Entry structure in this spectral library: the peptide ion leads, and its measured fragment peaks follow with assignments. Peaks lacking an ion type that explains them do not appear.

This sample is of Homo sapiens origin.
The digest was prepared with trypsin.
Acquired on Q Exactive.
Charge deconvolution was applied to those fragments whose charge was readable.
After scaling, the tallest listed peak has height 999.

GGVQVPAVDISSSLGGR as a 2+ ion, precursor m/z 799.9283
{169.096, 20} = int PA
{186.122, 13} = a3
{200.138, 19} = int VQ-CO
{214.118, 63} = b3
{228.134, 45} = int VQ
{325.149, 37} = b4-NH3
{342.176, 106} = b4
{383.191, 14} = int PAVD
{396.223, 75} = int QVPA
{413.249, 60} = a5
{423.234, 21} = b5-H2O
{424.216, 25} = b5-NH3
{441.244, 71} = b5
{663.337, 23} = y7
{776.424, 57} = y8
{891.450, 53} = y9
{990.517, 15} = y10
{1061.546, 24} = y11
{1141.589, 13} = y12-NH3
{1158.606, 999} = y12
{1257.673, 70} = y13
Estimated probability: 99%

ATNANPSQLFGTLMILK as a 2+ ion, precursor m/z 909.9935
{147.112, 29} = y1
{186.086, 104} = int NA
{216.097, 45} = int TN
{260.195, 43} = y2
{269.123, 48} = b3-H2O
{287.134, 156} = b3
{300.128, 32} = int NAN
{313.149, 30} = int PSQ
{330.177, 42} = a4
{358.171, 129} = b4
{427.193, 98} = int NPSQ
{472.215, 49} = b5
{504.321, 38} = y4
{617.403, 37} = y5
{674.389, 52} = y12^2+
{775.473, 126} = y7
{922.544, 152} = y8
{1035.632, 89} = y9
{1347.765, 999} = y12
{1461.810, 93} = y13
Estimated probability: 99%

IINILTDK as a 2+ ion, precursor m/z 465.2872
{147.112, 72} = y1
{199.180, 669} = a2
{200.138, 122} = int IN-CO
{215.138, 22} = int LT
{227.174, 145} = b2
{228.133, 143} = int IN
{262.138, 62} = y2
{341.216, 160} = b3
{345.178, 16} = y3-H2O
{363.185, 227} = y3
{458.260, 16} = y4-H2O
{476.268, 227} = y4
{589.355, 115} = y5
{686.367, 82} = y6-NH3
{703.394, 999} = y6
{816.477, 355} = y7
Estimated probability: 99%

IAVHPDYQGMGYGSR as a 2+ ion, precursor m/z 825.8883
{157.132, 21} = a2
{175.117, 24} = y1
{185.128, 52} = b2
{209.139, 37} = int VH-CO
{235.117, 24} = int HP
{237.134, 35} = int VH
{393.259, 131} = a4
{421.254, 193} = b4
{615.760, 68} = y11^2+
{633.327, 21} = b6
{727.317, 24} = y7
{733.826, 22} = y13^2+
{1018.437, 128} = y9
{1133.464, 62} = y10
{1230.514, 999} = y11
{1349.563, 146} = y12-H2O
{1367.572, 341} = y12
{1650.765, 994} = precursor
Estimated probability: 99%